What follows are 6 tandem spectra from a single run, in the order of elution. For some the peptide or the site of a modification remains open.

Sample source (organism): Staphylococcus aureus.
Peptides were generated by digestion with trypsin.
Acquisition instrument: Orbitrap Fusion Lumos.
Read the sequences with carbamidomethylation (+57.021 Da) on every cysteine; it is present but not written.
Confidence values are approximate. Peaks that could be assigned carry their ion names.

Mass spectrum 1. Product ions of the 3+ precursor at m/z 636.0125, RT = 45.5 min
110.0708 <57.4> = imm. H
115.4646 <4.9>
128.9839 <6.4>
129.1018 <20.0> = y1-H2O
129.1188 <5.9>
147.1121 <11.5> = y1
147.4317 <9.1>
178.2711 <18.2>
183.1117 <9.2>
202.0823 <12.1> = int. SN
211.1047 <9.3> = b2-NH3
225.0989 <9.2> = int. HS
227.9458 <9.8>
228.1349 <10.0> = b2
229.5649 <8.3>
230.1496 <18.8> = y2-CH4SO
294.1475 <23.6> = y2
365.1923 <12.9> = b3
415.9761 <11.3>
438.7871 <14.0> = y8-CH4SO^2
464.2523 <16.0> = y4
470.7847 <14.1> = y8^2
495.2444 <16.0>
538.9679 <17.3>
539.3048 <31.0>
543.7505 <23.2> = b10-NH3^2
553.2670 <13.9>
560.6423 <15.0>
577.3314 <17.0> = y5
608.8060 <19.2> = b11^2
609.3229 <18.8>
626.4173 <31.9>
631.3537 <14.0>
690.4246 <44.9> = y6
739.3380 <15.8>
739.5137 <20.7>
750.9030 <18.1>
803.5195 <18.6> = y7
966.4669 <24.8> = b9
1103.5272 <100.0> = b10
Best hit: LNHSNIGTEHLLLGLM[Oxidation]K
Match probability: 0.99
Mods: oxidation on M16; Intensity explained: 62%

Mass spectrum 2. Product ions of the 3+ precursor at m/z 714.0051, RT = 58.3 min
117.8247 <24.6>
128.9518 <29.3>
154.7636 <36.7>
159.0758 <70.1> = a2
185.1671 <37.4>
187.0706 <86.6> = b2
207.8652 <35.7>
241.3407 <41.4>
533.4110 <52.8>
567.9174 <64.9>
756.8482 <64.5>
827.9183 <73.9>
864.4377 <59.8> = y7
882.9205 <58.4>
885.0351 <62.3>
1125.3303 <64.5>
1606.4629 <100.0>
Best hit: GEIDANYFQHTPYLNTEK
Match probability: 0.60

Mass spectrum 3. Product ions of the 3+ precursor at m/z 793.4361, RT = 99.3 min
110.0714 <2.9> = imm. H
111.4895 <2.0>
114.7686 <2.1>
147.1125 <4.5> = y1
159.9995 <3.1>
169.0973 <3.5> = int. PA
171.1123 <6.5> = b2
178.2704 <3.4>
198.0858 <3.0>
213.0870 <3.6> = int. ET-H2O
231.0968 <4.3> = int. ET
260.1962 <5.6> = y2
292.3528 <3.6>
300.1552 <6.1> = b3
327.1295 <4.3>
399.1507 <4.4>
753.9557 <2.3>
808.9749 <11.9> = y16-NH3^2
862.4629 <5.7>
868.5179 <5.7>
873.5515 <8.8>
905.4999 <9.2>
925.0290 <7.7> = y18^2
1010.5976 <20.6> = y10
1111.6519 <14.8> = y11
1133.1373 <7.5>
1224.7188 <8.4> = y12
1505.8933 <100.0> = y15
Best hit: LGETENTQPALLTHSSALLAALK
Match probability: 0.90
Mods: none; Intensity explained: 75%

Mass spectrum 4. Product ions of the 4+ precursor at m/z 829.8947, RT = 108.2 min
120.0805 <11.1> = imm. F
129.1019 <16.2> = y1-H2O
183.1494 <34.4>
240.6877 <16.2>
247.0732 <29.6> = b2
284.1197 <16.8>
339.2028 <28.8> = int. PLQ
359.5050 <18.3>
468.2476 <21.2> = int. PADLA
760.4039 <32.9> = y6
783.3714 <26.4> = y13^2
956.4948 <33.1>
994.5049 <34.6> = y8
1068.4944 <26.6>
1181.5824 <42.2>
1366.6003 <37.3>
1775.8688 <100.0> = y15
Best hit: MDNPDMEKPADLALPLQADEQSFTFDHLK
Match probability: 0.60

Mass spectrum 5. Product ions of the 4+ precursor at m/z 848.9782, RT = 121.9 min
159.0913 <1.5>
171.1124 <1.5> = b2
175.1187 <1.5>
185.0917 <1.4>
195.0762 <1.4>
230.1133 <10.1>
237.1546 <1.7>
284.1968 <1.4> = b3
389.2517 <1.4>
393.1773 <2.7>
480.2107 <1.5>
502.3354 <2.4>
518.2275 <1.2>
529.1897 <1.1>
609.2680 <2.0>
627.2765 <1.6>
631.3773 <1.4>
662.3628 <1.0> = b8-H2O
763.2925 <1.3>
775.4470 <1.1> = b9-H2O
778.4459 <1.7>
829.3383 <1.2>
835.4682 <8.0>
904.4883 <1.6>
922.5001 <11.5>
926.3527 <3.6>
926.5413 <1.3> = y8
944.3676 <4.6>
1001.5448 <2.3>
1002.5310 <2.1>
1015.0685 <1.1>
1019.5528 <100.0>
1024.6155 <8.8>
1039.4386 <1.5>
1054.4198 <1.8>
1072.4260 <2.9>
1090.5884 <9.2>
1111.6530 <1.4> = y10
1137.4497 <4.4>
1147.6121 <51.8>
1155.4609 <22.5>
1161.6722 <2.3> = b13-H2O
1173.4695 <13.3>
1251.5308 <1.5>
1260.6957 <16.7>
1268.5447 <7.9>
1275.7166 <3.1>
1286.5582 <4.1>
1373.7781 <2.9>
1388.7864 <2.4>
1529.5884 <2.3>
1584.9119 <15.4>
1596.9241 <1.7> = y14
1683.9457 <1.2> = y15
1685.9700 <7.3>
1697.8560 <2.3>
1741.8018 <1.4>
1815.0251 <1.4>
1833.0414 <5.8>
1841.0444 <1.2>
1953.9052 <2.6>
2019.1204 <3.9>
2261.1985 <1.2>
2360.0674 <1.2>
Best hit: GLLPGNGAITSVVSVSTGVSPQFIGKPEPIIMVK
Match probability: 0.60
Likely co-fragmented peptide: TQYSFSDDQTLLGAPSGFEITIR/3 at m/z 849.42, with 175.12 = y1; 230.11 = b2; 389.25 = y3; 393.18 = b3; 480.21 = b4; 502.34 = y4; 627.28 = b5; 631.38 = y5; 778.45 = y6; 829.34 = b7; 835.47 = y7; 922.50 = y8; 944.37 = b8; 1019.55 = y9; 1072.43 = b9; 1090.59 = y10; 1147.61 = y11; 1173.47 = b10; 1260.70 = y12; 1286.56 = b11; 1373.78 = y13

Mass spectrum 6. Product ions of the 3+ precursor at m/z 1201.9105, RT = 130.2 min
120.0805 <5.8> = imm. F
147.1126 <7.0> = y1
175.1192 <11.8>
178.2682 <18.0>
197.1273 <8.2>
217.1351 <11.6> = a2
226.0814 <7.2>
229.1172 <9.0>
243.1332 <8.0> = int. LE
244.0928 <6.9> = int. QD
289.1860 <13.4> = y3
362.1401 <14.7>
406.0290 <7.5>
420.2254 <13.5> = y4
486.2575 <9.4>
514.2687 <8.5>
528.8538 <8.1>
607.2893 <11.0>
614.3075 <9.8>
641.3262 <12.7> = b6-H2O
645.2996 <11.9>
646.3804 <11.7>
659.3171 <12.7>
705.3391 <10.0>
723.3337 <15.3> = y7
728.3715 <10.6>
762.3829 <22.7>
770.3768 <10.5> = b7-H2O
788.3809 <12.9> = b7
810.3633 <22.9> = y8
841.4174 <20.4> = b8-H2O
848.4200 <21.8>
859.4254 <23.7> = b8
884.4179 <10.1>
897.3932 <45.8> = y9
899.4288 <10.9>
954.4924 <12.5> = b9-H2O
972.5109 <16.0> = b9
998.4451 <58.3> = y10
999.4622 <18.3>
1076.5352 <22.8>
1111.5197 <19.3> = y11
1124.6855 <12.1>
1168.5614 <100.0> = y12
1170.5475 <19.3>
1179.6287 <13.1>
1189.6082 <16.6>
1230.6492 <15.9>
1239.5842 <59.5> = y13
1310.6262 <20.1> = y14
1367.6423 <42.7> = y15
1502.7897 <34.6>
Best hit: LMEATLEAITFDELVGIQDM[Oxidation]GAAGLTSSSSEMAAK
Match probability: 0.90
Mods: oxidation on M20; Intensity explained: 58%